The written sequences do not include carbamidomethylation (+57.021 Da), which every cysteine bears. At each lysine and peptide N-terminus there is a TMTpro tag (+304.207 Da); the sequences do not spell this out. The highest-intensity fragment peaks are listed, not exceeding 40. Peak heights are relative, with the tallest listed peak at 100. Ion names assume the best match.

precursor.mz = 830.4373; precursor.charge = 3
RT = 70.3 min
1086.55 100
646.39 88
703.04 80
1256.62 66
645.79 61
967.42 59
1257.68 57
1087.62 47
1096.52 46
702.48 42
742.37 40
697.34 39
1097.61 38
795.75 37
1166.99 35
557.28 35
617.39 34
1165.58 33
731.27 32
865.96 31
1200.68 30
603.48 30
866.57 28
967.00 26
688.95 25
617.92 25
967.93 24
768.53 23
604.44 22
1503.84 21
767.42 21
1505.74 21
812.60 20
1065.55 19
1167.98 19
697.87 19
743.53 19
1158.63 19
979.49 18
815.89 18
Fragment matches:
557.28,y5
742.37,y7 +GQ
1086.55,y11
1256.62,y13 +GI
697.34,y14^2 +H
812.60,y16^2 +TE
767.42,b4
866.57,b5 +V
1096.52,b7 +TE
617.39,b8^2 +H
645.79,b9^2 +G
702.48,b10^2 +I
731.27,b11^2 +G
967.00,b16^2
1065.55,b18^2 +PV
1505.74,y15-NH3
815.89,b13-H2O^2
743.53,y7 iso1
1087.62,y11 iso1
1097.61,b7 iso1
1257.68,y13 iso1
Ranked matches: {"IDAYVTEHGIGTSVGQPVGER": "99%"}
Mods: only the fixed ones
Elemental formula: C102[13C]7H174N28[15N]2O36
Calculated mass: 2488.2883 Da
Precursor mass error: +0.7 ppm
Intensity explained: 56%
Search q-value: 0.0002
Protein: UDP-glucose 4-epimerase (KY5_0512, A0A291Q1C5)
Species: Streptomyces formicae
Precursor neutral mass: 2488.290 Da
Stretches of unproven order: I1-Y4, T6-E7, T12-V14, G15-Q16, P17-V18, G19-R21

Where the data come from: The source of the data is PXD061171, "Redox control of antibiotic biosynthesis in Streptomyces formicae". The analysed material came from Streptomyces formicae. The sample: material: whole-cell biomass; medium: SFM agar; time: 5 days growth. The protease used was trypsin. Fragmentation: CID; instrument: Orbitrap Eclipse. Low-resolution MS/MS; allow 0.5 m/z on fragment masses.